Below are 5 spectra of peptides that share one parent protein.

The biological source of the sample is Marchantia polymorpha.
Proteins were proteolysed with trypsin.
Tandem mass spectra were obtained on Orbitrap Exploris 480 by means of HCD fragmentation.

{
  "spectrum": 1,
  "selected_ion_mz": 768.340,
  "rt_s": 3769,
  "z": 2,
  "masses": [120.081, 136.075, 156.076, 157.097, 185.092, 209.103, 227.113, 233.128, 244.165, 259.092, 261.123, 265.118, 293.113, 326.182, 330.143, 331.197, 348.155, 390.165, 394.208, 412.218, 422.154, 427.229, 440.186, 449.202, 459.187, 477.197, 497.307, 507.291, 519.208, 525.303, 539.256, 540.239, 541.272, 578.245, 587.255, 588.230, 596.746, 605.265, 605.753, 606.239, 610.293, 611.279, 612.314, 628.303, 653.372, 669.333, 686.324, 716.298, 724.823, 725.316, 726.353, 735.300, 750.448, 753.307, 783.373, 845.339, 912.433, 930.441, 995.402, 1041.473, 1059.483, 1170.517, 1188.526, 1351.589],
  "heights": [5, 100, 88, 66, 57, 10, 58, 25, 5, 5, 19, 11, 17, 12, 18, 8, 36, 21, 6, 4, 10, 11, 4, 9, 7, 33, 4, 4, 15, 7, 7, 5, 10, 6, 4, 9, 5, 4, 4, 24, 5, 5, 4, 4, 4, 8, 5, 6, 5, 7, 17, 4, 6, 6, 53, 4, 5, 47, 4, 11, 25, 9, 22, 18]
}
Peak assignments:
y1 +H	156.08
y2 +A	227.11
y3 +V	326.18
y4 +T	427.23
y5 +N	541.27
y6 +A	612.31
y7 +G	669.33
y8 +G	726.35
y9 +G	783.37
y10 +F	930.44
y11 +E	1059.48
y12 +E	1188.53
y13 +Y	1351.59
y14++ +P	724.82
b2 +SP	185.09
b3 +Y	348.16
b4 +E	477.20
b5 +E	606.24
b6 +F	753.31
b10	995.40
y2-H2O	209.10
y10-H2O	912.43
y11-H2O	1041.47
y12-H2O	1170.52
b3-H2O	330.14
b4-H2O	459.19
b5-H2O	588.23
b6-H2O	735.30
a2	157.10
a4	449.20
a5	578.25
a6	725.32
internal-PY-CO	233.13
internal-EE	259.09
internal-PY	261.12
internal-YE-CO	265.12
internal-YE	293.11
internal-PYE	390.17
internal-YEE	422.15
internal-PYEE	519.21
Imm-F	120.08
Imm-Y	136.08
Likeliest peptide: SPYEEFGGGANTVAH (99%)

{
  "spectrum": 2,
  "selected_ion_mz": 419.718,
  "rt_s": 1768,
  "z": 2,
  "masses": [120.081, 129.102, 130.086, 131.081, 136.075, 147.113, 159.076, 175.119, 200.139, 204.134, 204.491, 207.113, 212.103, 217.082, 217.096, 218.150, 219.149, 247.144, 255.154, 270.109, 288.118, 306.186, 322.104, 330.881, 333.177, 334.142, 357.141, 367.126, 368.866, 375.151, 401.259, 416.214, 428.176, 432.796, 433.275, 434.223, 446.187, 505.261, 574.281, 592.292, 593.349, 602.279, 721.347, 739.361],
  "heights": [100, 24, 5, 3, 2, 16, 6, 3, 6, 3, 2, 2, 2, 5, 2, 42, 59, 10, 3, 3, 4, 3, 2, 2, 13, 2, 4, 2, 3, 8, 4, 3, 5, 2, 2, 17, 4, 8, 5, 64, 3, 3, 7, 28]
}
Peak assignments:
y1 +K	147.11
y2 +A	218.15
y3 +D	333.18
y4 +T	434.22
y5 +A	505.26
y6 +S	592.29
y7 +F	739.36
b2 +VF	247.14
y1-H2O	129.10
y1-NH3	130.09
y2-H2O	200.14
y4-H2O	416.21
y6-H2O	574.28
y7-H2O	721.35
a2	219.15
internal-SA-CO	131.08
internal-SA	159.08
internal-TD	217.08
internal-ATD-H2O	270.11
internal-ATD	288.12
internal-SATD	375.15
Imm-F	120.08
Likeliest peptide: VFSATDAK (99%)

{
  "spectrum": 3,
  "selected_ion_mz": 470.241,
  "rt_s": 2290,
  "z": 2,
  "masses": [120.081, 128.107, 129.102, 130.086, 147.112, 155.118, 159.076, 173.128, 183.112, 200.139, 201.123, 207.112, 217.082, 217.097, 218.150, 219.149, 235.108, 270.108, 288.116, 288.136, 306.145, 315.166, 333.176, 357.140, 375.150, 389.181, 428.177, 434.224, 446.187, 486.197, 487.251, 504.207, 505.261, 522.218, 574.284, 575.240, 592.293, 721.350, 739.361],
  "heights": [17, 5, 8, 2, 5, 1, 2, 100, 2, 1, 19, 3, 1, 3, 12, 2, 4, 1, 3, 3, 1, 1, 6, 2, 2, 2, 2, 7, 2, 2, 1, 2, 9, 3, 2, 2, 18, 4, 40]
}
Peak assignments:
y1 +K	147.11
y2 +A	218.15
y3 +D	333.18
y4 +T	434.22
y5 +A	505.26
y6 +S	592.29
y7 +F	739.36
b2 +TV	201.12
y1-H2O	129.10
y1-NH3	130.09
y2-H2O	200.14
y3-H2O	315.17
y5-H2O	487.25
y6-H2O	574.28
y6-NH3++	288.14
y7-H2O	721.35
b2-H2O	183.11
a2	173.13
internal-SA	159.08
internal-FS-CO	207.11
internal-TD	217.08
internal-FS-H2O	217.10
internal-FS	235.11
internal-ATD-H2O	270.11
internal-ATD	288.12
internal-FSA	306.15
internal-SATD	375.15
Imm-F	120.08
Likeliest peptide: TVFSATDAK (99%)

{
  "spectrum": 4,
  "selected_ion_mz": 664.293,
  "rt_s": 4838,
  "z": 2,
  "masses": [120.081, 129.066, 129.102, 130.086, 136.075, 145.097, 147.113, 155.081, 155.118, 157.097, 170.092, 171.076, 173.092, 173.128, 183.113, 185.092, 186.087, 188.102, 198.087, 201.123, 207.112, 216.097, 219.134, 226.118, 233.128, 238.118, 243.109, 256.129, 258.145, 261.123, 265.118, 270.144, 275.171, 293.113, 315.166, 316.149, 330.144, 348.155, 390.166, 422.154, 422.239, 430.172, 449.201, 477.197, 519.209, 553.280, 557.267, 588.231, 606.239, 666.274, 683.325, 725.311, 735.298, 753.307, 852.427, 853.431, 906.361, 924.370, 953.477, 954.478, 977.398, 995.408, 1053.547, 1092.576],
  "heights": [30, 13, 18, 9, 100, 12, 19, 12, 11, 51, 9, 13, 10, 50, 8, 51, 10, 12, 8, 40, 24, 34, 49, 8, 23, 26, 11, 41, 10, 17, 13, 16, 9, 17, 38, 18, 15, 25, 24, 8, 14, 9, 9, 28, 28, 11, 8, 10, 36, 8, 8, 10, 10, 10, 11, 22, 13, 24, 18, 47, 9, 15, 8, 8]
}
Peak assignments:
y2 +TV	219.13
b2 +SP	185.09
b3 +Y	348.16
b4 +E	477.20
b5 +E	606.24
b6 +F	753.31
b9 +GGG	924.37
b10 +A	995.41
y2-H2O	201.12
y3-H2O	315.17
y3-NH3	316.15
y7-H2O	557.27
b3-H2O	330.14
b5-H2O	588.23
b6-H2O	735.30
b9-H2O	906.36
b10-H2O	977.40
a2	157.10
a4	449.20
a6	725.31
internal-GA	129.07
internal-AN	186.09
internal-NT-CO	188.10
internal-NT-H2O	198.09
internal-NT	216.10
internal-PY-CO	233.13
internal-GAN	243.11
internal-PY	261.12
internal-YE-CO	265.12
internal-YE	293.11
internal-PYE	390.17
internal-YEE	422.15
internal-PYEE	519.21
internal-PYEEF	666.27
Imm-F	120.08
Imm-Y	136.08
Likeliest peptide: SPYEEFGGGANTV (99%)

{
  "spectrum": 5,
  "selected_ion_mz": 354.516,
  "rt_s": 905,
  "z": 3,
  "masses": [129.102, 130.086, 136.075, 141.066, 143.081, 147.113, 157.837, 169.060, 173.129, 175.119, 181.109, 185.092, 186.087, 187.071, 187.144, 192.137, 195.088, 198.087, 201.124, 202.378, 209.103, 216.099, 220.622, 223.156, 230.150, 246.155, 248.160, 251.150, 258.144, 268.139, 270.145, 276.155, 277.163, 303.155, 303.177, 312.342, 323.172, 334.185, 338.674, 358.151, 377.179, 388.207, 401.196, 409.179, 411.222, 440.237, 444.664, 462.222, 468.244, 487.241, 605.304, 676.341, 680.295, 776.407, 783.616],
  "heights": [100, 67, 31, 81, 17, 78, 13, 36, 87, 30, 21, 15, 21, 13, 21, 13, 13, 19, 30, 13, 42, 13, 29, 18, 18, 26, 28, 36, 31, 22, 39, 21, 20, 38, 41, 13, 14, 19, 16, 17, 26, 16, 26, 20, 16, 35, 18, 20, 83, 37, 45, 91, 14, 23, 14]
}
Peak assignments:
y1 +K	147.11
y2 +T	248.16
y3 +Y	411.22
y4 +G	468.24
y5 +H	605.30
y5++	303.16
y6 +A	676.34
y6++	338.67
y7++ +V	388.21
b2 +AN	186.09
y1-H2O	129.10
y1-NH3	130.09
y2-H2O	230.15
y9-NH3++	487.24
b2-NH3	169.06
internal-HGY	358.15
Imm-Y	136.08
Likeliest peptide: ANTVAHGYTK (99%)

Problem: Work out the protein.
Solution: Uncharacterized protein (AXG93_3102s1480, A0A176W9S1).

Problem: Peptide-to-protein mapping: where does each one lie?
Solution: SPYEEFGGGANTV (155-167), SPYEEFGGGANTVAH (155-169), ANTVAHGYTK (164-173), TVFSATDAK (190-198), VFSATDAK (191-198).

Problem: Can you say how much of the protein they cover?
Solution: That is 28 of 285 residues, so 10%.